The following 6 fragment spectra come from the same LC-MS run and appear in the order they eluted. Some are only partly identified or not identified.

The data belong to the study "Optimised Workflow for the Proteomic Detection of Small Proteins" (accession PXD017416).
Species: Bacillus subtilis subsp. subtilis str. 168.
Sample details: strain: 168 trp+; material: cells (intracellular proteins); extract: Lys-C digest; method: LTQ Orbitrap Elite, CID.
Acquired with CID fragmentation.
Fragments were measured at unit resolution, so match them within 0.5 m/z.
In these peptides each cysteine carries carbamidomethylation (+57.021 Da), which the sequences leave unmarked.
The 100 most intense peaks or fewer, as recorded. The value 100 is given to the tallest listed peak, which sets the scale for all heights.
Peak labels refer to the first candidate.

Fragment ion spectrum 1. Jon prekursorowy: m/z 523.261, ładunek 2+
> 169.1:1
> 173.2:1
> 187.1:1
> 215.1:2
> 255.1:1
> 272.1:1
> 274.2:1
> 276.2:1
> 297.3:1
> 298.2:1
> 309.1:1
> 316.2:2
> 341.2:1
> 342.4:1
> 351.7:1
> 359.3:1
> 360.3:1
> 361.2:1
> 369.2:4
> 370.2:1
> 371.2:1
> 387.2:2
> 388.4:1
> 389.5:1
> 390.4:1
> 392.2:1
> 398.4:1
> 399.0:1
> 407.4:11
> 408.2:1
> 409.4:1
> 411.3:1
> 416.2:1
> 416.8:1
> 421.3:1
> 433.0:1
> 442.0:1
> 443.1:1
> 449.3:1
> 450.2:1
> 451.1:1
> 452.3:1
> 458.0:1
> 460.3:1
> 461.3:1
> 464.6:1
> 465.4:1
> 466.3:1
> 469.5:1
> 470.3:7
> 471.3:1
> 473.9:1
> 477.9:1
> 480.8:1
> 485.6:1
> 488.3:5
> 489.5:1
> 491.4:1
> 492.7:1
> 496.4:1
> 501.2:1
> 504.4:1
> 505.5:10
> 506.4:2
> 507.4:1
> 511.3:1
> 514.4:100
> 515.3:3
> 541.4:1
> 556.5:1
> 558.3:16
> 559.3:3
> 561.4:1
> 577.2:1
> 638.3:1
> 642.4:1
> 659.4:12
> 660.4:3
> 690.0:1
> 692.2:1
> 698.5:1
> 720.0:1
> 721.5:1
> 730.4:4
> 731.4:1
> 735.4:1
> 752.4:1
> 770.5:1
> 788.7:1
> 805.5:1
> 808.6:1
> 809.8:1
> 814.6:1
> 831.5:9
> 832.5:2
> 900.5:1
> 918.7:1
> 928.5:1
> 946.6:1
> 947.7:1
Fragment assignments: precursor-18^2 514.4, y5 558.3, y6 659.4, y8-18^2 407.4, y8 831.5, b5-18 470.3, b5 488.3, y7 730.4, b4-18 369.2, y6+i 660.4, y5+i 559.3, b4 387.2, y8+i 832.5, y7+i 731.4, b5-18+i 471.3, b4-18+i 370.2, b5+i 489.5, b4+i 388.4
Best match: VDTATPANQ[Deamidated]K (prob. 55%) / VDTATPAN[Deamidated]QK (prob. 40%)
Same sequence; the site is what is uncertain.
Measured neutral mass: 1044.507 Da

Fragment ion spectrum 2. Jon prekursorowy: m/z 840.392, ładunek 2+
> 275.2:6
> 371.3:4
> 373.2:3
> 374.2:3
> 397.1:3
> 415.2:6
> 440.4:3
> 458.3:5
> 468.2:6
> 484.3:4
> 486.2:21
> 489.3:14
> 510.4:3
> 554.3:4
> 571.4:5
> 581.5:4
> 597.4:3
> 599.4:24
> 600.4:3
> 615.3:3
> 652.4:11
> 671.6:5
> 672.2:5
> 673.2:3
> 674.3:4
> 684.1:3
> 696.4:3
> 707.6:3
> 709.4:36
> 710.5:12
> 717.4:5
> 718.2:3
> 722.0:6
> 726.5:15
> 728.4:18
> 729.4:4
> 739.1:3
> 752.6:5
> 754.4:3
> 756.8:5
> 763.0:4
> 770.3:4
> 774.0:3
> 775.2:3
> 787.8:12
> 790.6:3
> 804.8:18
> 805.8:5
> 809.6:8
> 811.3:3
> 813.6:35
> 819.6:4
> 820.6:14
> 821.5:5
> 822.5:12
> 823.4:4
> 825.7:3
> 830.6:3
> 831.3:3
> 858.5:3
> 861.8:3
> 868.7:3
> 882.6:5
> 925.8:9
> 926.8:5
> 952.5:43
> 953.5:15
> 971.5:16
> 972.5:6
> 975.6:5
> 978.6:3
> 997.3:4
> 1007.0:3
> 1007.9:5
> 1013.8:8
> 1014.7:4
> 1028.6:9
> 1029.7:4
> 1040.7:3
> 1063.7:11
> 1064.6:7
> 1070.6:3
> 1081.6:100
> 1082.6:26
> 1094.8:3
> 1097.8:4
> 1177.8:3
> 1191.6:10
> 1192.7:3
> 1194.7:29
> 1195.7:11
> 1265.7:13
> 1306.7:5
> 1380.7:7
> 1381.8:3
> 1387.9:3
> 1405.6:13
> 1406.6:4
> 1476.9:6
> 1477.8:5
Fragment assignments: none
Best match: unassigned
Measured neutral mass: 1678.769 Da

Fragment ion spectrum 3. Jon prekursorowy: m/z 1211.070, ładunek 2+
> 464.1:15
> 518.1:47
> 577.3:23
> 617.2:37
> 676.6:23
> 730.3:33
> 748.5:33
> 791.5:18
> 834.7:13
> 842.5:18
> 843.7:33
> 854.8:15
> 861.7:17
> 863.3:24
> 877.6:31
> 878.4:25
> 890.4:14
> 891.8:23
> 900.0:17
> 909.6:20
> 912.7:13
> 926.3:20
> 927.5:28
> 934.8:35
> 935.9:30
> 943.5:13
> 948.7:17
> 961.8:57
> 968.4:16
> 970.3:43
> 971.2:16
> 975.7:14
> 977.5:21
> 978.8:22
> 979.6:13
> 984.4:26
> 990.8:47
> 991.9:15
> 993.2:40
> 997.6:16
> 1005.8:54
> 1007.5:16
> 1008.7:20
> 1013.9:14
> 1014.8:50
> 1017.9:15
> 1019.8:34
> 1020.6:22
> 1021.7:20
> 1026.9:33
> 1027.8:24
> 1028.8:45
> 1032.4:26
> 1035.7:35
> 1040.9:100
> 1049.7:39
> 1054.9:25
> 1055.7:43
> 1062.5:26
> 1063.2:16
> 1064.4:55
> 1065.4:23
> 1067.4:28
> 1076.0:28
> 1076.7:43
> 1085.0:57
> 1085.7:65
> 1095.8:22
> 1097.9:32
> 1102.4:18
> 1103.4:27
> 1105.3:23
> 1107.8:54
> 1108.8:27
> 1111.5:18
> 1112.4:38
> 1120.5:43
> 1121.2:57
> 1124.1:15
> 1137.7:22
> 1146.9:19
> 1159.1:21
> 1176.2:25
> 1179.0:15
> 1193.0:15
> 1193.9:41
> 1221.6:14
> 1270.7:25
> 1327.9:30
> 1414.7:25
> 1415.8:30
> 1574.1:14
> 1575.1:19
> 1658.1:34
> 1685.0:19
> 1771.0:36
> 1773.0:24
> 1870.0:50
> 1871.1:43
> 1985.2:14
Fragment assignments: y10 1107.8, b16 1870.0, b9-18 1076.7, b16+i 1871.1, b17^2 993.2, b18^2 1049.7, b15 1771.0, y15 1658.1, y12 1327.9, y10+i 1108.8, y11 1270.7, y13 1414.7, y16 1773.0, y19^2 1105.3, b7-17 861.7, b8 1007.5, b17 1985.2
Best match: VISWYDNESGYSNRVVDLAAY (prob. 99%)
Bond coverage: 11 of 20
Measured neutral mass: 2420.125 Da

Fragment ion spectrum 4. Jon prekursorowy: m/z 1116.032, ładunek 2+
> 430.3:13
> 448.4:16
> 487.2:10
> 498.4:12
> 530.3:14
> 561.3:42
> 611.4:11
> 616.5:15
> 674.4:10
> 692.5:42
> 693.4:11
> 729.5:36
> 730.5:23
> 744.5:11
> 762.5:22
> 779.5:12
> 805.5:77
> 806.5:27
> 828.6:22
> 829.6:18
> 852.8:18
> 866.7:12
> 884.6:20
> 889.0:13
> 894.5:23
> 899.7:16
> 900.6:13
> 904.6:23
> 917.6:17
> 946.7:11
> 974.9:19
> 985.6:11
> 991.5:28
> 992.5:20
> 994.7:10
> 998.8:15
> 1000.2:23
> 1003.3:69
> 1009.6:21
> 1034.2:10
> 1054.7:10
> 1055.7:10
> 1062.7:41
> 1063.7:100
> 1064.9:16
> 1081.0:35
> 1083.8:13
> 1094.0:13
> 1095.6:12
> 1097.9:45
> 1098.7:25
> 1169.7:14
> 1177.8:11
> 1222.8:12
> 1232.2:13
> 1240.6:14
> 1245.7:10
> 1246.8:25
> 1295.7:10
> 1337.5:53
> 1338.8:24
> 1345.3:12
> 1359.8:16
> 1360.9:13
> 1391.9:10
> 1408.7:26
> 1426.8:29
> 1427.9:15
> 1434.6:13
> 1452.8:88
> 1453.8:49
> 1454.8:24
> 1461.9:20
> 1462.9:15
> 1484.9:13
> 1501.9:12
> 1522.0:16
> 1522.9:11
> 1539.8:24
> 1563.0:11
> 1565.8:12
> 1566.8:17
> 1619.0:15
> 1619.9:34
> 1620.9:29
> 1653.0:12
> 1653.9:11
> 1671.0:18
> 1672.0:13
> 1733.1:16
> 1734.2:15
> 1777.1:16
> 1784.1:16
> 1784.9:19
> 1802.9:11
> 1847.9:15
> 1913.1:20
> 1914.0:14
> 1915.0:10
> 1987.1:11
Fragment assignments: y13 1452.8, y7 805.5, y20^2 1003.3, y12 1337.5, y13+i 1453.8, y6 692.5, y5 561.3, y10 1062.7, b15 1426.8, y9 991.5, y7+i 806.5, b15-18 1408.7, b16 1539.8, y8 904.6, b10 894.5, b9-17 762.5, b19 1913.1, y9+i 992.5, b18+i 1784.9, b17 1671.0, y17^2 917.6, y16 1777.1, y4 448.4, b18 1784.1, b15+i 1427.9, b19+i 1914.0, b13 1240.6, b12 1169.7, y4-18 430.3, y16^2 889.0, b17+i 1672.0, y14 1565.8, b9 779.5, y6+i 693.4, y6-18 674.4, b11 1054.7
Best match: LLGGGGPNIDCDASVLMLEN[Deamidated]GK (prob. 90%)
Bond coverage: 15 of 21
Measured neutral mass: 2230.049 Da

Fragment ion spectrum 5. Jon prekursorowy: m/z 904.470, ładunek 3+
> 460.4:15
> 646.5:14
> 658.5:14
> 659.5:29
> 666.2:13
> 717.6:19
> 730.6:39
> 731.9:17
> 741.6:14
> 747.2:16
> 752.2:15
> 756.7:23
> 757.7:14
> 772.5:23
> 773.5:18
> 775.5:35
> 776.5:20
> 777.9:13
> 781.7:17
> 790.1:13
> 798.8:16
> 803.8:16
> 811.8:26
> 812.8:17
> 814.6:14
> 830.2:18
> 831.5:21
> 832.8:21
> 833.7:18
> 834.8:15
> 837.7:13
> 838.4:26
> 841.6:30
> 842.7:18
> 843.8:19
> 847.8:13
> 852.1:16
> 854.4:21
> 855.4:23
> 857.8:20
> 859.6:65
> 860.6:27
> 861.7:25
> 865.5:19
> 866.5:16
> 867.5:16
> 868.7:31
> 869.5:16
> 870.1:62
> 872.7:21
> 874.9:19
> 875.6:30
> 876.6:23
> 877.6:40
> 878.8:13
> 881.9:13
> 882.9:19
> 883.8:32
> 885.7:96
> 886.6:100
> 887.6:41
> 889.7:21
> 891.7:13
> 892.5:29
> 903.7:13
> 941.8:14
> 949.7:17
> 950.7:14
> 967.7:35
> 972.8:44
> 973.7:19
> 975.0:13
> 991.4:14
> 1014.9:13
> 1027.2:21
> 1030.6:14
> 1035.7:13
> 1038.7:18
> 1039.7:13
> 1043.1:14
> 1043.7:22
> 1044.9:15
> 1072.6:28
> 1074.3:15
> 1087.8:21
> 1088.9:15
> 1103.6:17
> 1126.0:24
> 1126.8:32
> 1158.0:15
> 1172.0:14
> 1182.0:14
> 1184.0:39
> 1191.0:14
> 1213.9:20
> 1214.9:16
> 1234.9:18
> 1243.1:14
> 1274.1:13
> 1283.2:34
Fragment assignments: none
Best match: no reliable match
Measured neutral mass: 2710.388 Da

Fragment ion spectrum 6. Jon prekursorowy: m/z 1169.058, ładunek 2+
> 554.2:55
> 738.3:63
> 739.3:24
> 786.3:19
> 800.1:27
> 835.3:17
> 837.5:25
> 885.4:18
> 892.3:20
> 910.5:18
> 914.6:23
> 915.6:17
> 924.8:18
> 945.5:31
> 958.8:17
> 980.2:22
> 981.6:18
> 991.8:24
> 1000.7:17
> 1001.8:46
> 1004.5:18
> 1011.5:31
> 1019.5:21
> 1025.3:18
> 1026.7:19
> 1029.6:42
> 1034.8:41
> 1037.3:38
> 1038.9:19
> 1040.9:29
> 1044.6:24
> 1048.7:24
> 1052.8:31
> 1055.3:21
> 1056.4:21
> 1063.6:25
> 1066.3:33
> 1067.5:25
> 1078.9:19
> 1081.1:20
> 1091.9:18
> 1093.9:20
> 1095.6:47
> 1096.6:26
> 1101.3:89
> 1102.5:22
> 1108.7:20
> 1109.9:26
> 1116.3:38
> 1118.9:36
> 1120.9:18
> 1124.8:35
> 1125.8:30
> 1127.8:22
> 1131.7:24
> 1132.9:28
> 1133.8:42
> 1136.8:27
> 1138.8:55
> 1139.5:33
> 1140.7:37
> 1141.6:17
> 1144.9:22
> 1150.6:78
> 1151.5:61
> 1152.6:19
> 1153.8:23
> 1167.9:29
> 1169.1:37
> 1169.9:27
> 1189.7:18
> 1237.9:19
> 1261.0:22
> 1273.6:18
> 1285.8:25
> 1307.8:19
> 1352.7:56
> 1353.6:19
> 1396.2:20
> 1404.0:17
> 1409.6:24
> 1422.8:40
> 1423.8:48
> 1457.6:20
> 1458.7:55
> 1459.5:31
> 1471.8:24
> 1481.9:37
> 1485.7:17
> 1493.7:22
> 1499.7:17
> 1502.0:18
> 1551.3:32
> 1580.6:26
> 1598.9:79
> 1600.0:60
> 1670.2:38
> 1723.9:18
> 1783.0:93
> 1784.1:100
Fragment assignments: b16+i 1784.1, b16 1783.0, b14 1598.9, y6 738.3, b14+i 1600.0, y4 554.2, b9 1029.6, y12 1422.8, b9-18 1011.5, y7 837.5, y6+i 739.3, b8 914.6, y11 1307.8, b13 1499.7, b8+i 915.6
Best match: VMVQLDEVDQNDLVAIYENE with an M+1 precursor (prob. 80%) / other (prob. 20%)
Measured neutral mass: 2336.101 Da (M+1 peak)